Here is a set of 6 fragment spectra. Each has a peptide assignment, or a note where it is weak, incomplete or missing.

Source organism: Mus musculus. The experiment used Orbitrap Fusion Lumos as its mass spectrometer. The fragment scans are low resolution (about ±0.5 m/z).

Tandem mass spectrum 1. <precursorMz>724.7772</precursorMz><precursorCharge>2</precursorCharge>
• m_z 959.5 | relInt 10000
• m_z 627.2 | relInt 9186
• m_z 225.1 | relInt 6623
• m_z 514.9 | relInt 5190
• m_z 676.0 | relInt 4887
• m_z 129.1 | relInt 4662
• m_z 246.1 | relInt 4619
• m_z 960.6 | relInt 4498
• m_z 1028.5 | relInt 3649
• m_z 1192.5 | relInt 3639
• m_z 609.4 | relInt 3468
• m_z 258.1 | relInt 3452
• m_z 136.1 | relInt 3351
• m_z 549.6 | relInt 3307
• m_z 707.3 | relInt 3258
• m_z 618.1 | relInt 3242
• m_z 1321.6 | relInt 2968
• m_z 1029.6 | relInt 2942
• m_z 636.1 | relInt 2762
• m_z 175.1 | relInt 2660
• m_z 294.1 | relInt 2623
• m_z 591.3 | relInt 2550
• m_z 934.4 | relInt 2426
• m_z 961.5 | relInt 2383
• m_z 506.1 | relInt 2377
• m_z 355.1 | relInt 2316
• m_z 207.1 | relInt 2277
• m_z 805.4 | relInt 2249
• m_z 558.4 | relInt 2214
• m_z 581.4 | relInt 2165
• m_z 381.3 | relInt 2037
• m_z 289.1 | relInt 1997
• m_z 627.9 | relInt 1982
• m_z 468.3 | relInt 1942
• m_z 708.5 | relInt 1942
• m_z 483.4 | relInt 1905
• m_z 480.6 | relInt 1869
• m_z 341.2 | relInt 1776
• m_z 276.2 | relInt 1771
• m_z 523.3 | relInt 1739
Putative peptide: HSS[Phospho]PSGHLSHS[Phospho]R
Posterior probability: 75%
Alternatives: HSS[Phospho]PSGHLS[Phospho]HSR (20%)
Observed mass: 1447.540 Da
Explained peaks, assuming the first: [(175.1, "y1"), (207.1, "b2-H2O"), (225.1, "b2"), (294.1, "b3-H3PO4"), (381.3, "y3-H3PO4"), (468.3, "y4-H3PO4"), (480.6, "y8++ or y9-H3PO4++"), (581.4, "y5-H3PO4"), (676.0, "p-H3PO4++"), (959.5, "y9-H3PO4")]

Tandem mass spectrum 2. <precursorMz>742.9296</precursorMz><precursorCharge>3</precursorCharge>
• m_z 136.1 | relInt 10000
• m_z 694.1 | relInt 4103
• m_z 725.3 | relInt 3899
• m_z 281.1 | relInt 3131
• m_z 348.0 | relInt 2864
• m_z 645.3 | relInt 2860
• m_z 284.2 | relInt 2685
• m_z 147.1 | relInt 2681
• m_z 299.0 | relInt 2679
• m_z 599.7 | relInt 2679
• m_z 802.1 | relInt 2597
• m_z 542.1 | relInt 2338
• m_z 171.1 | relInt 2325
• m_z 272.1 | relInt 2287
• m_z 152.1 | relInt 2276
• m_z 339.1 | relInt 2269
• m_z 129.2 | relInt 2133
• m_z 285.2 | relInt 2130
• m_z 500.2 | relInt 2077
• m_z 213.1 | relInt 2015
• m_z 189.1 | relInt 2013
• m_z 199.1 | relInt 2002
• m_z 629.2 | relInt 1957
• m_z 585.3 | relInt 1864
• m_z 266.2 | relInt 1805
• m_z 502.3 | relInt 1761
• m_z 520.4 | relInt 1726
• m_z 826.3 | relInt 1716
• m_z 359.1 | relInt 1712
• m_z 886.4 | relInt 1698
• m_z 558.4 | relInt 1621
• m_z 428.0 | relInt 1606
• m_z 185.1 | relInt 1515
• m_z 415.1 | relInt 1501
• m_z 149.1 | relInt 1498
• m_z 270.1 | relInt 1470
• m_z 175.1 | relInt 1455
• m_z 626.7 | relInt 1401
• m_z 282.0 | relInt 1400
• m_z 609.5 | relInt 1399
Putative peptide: unknown
Observed mass: 2225.767 Da

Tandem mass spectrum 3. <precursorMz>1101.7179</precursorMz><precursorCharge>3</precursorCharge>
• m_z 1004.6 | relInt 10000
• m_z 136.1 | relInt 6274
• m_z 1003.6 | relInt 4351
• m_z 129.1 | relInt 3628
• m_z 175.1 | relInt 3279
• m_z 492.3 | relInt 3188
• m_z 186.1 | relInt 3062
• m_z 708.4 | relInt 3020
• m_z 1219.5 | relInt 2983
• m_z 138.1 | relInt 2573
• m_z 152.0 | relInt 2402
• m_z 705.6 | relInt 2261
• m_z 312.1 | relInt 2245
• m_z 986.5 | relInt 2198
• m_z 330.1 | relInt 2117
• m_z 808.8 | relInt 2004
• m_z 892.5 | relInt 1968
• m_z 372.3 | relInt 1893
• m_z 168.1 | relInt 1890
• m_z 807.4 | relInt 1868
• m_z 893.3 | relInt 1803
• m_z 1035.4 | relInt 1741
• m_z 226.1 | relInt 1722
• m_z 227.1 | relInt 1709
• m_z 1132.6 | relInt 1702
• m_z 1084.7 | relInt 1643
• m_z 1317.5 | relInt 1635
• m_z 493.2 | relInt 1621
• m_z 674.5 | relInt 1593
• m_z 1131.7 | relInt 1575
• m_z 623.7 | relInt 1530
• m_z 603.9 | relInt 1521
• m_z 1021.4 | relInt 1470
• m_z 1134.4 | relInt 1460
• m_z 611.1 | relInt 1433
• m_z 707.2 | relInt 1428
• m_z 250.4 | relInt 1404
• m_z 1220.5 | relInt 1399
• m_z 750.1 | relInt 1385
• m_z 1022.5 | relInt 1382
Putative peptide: not identified
Observed mass: 3302.132 Da

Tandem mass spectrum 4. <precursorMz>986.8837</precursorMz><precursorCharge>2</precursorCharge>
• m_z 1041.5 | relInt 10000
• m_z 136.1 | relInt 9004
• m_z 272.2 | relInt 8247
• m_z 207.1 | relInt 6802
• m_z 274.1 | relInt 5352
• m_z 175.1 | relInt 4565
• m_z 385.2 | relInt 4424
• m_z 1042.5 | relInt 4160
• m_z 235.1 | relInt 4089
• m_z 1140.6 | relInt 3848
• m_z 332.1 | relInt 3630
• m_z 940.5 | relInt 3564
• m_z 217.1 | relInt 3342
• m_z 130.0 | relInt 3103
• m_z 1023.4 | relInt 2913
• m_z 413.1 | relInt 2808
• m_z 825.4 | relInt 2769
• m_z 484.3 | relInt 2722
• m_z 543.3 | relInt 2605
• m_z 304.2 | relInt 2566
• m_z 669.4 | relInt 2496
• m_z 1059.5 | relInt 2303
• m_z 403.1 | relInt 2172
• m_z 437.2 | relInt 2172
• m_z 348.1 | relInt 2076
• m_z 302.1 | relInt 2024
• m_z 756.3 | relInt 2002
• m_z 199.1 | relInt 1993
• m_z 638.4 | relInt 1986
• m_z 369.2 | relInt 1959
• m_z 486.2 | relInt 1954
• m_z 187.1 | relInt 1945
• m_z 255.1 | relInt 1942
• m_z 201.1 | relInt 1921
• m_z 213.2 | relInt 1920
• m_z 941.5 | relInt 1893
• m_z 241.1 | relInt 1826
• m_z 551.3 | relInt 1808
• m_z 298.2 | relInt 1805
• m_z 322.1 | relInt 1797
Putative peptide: SFSEDAVT[Phospho]DSSGS[Phospho]GTLPR
Posterior probability: 30%
Alternatives: SFS[Phospho]EDAVTDSSGS[Phospho]GTLPR (30%); S[Phospho]FSEDAVTDSSGS[Phospho]GTLPR (10%); SFS[Phospho]EDAVTDSS[Phospho]GSGTLPR (5%)
Observed mass: 1971.753 Da
Explained peaks, assuming the first: [(175.1, "y1"), (207.1, "a2"), (217.1, "b2-H2O"), (235.1, "b2"), (255.1, "y2-NH3"), (272.2, "y2"), (304.2, "b3-H2O"), (322.1, "b3"), (385.2, "y3"), (486.2, "y4"), (543.3, "y5"), (669.4, "y7-H3PO4"), (756.3, "y8-H3PO4")]

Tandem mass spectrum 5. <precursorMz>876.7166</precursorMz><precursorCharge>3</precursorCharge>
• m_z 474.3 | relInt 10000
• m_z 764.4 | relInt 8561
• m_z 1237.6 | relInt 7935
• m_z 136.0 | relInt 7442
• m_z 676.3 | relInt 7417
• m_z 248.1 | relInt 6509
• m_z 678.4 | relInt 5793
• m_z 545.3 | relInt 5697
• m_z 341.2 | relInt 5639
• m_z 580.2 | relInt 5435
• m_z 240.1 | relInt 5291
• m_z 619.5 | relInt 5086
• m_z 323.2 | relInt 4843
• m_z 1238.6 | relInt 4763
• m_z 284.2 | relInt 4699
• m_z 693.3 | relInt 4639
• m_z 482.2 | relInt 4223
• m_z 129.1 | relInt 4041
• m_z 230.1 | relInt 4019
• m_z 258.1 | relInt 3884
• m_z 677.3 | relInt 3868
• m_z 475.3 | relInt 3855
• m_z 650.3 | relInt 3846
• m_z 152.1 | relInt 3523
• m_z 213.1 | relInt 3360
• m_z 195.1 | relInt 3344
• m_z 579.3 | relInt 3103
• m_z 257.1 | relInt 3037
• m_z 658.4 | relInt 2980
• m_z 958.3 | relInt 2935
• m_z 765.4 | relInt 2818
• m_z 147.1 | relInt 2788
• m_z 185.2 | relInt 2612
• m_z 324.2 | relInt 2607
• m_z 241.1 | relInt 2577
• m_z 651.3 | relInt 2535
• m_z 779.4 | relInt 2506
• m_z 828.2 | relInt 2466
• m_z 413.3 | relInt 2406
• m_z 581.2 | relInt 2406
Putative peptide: unidentified
Observed mass: 2627.128 Da

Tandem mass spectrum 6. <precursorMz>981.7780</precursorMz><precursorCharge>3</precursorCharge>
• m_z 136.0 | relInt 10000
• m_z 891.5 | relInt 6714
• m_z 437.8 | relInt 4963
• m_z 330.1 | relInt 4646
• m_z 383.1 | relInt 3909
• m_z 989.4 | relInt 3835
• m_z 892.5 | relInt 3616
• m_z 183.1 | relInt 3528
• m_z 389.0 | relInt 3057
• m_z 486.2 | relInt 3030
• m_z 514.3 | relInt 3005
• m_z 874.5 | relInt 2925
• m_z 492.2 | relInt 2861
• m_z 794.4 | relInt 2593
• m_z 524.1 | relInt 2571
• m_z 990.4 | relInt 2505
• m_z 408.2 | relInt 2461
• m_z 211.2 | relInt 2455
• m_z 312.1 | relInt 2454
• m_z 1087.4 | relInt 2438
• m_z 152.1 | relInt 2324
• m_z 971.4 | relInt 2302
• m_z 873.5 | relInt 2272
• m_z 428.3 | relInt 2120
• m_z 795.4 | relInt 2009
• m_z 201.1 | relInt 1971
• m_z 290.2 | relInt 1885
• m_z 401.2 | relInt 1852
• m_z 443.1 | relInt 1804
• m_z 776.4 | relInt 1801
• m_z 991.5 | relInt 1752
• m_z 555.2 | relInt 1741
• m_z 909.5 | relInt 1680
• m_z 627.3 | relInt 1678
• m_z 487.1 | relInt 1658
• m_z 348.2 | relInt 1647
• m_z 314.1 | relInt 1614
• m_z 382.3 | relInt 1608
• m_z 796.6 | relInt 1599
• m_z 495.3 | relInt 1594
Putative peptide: no reliable match
Observed mass: 2942.312 Da